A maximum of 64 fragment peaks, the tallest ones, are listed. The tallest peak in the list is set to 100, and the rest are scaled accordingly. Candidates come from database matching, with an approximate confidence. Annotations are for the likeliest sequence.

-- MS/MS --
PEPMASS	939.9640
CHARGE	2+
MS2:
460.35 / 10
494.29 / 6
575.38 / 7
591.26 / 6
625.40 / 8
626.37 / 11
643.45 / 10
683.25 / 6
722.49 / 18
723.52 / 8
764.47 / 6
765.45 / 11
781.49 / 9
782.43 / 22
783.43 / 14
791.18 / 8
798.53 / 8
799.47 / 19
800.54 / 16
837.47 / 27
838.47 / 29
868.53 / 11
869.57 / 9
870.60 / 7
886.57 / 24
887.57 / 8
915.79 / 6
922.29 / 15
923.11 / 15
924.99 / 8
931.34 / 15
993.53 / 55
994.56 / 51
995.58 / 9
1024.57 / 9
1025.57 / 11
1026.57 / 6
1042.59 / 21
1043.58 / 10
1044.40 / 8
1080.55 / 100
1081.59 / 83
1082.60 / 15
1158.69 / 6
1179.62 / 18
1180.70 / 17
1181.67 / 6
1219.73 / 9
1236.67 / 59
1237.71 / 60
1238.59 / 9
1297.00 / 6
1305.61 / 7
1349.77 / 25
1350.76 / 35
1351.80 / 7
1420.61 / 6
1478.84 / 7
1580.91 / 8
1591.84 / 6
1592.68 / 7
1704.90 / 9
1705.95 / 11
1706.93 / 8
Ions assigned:
- y4, 460.35
- y5, 575.38
- y6, 722.49
- y7, 837.47
- y9, 993.53
- y10, 1080.55
- y11, 1179.62
- y12, 1236.67
- y13, 1349.77
- y14, 1478.84
- b6, 643.45
- b8, 799.47
- b9, 886.57
- b11, 1042.59
- b16, 1591.84
- b17, 1704.90
- y12-NH3, 1219.73
- b6-H2O, 625.40
- b6-NH3, 626.37
- b7-NH3, 683.25
- b8-NH3, 782.43
- b9-H2O, 868.53
- b11-H2O, 1024.57
- b11-NH3, 1025.57
- b8-H2O or y15-H2O 2+, 781.49
- precursor-H2O 2+, 931.34
- y6 13C, 723.52
- b8-NH3 13C, 783.43
- b9 13C, 887.57
- b11-NH3 13C, 1026.57
- b11 13C, 1043.58
- y10 13C, 1081.59
- b16 13C, 1592.68
- b17 13C, 1705.95
Ranking:
1) NNATELGVSGVDFDTAIR (confidence 0.99)
Calculated monoisotopic mass: 1877.9119 Da; Bond coverage: 12 of 17; Precursor neutral mass: 1877.913 Da; Residues whose order the peaks leave open: N1-T4, G10-V11, T15-A16

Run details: Species in the dataset: Bathymodiolus thermophilus and Bathymodiolus azoricus. Sample details: material: gill tissue. Proteins were subjected to digestion with trypsin. Low-resolution MS/MS; allow 0.5 m/z on fragment masses.